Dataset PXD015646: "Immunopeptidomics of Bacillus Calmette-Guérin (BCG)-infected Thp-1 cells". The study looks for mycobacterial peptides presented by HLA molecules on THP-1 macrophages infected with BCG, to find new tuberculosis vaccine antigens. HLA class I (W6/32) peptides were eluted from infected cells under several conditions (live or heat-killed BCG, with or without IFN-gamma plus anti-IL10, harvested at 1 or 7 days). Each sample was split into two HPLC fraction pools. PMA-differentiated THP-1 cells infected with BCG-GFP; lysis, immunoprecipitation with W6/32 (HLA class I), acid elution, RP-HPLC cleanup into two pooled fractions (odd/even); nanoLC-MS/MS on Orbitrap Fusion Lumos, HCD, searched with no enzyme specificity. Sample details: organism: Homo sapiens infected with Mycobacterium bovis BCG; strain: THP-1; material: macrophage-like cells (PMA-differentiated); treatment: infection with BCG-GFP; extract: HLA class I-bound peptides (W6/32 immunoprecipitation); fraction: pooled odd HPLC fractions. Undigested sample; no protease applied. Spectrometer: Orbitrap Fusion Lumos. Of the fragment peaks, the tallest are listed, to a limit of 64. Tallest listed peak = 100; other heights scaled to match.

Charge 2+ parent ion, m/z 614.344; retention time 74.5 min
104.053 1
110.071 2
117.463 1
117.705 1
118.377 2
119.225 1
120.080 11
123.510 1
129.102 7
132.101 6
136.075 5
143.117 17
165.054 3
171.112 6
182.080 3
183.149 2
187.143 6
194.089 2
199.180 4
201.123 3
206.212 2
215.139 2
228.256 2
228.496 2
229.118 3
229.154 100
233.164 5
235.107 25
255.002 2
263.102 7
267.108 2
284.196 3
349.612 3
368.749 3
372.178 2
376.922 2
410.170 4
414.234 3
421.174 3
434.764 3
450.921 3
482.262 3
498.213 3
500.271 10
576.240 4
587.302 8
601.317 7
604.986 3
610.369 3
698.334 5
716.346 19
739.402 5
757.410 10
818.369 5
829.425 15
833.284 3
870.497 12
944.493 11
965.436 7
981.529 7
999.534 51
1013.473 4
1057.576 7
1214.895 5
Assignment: GLIDTKELEPL
Probability correct: 0.99
Formula: C55H94N12O19
Intensity explained: 54%
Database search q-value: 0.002
Source protein: MOB kinase activator 3A (MOB3A, Q96BX8)
Residues the ladder does not order: G1-L2, D4-T5, K6-E7
Fragment annotation: 132.101 [y1], 143.117 [a2], 171.112 [b2], 201.123 [int(ID-CO)], 229.118 [int(ID)], 229.154 [y2], 284.196 [b3], 372.178 [int(ELE)], 482.262 [b5-H2O], 500.271 [b5], 739.402 [b7-H2O], 757.410 [b7], 870.497 [b8], 944.493 [y8], 981.529 [b9-H2O], 999.534 [b9], 1057.576 [y9]